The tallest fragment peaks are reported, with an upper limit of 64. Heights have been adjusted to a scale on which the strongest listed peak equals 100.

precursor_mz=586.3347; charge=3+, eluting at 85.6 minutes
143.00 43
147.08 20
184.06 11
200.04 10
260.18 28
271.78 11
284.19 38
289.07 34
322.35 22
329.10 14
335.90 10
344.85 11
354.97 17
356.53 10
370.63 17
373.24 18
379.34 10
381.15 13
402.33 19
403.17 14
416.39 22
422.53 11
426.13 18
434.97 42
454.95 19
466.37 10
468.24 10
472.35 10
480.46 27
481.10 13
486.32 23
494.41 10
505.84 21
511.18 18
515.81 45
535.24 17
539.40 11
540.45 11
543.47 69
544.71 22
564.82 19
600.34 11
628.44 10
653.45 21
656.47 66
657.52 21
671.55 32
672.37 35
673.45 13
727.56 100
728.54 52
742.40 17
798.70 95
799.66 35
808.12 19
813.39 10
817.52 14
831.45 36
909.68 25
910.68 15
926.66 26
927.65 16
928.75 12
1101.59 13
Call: AAAKESLC[Carbamidomethyl]QAALGLILK
Estimated probability: 0.99
Also possible: none in contention
Chemical formula: C77H137N21O23S
Calculated monoisotopic mass: 1755.9917 Da
Error: -5.4 ppm
Backbone bonds with an ion: 12 of 16
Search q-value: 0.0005
From protein: Methylcrotonoyl-CoA carboxylase subunit alpha, mitochondrial (MCCC1, Q96RQ3)
Taxon: Homo sapiens
Ions assigned: y1 (147.08) | y2 (260.18) | y3 (373.24) | y4 (486.32) | y5 (543.47) | y6 (656.47) | y7 (727.56) | y8 (798.70) | y9 (926.66) | y11^2 (600.34) | y15^2 (808.12) | b2 (143.00) | b7 (671.55) | b8 (831.45) | b8^2 (416.39) | b9^2 (480.46) | b10^2 (515.81) | b11 (1101.59) | b7-H2O (653.45) | y6 13C (657.52) | y7 13C (728.54) | y8 13C (799.66) | y9 13C (927.65)

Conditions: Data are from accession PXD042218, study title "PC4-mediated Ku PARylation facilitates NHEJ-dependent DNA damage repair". Sample source (organism): Homo sapiens. The study asks how the transcriptional cofactor PC4 promotes non-homologous end joining DNA repair and radioresistance in hepatocellular carcinoma cells. Endogenous PC4 was immunoprecipitated from Huh7 cells and its interacting proteins were identified by LC-MS/MS. Huh7 lysates immunoprecipitated with PC4 antibody; proteins reduced (DTT), alkylated (iodoacetamide), trypsin-digested, desalted on C18 ZipTips; nanoLC (EASY-nLC 1000) MS/MS on Orbitrap Fusion; Proteome Discoverer search against Swiss-Prot human. Sample details: strain: Huh7; material: cell lysate; treatment: immunoprecipitation with anti-PC4 antibody; extract: anti-PC4 immunoprecipitate. Proteins were proteolysed with trypsin. Acquisition details: instrument Orbitrap Fusion, fragmentation HCD. Fragments were measured at unit resolution, so match them within 0.5 m/z.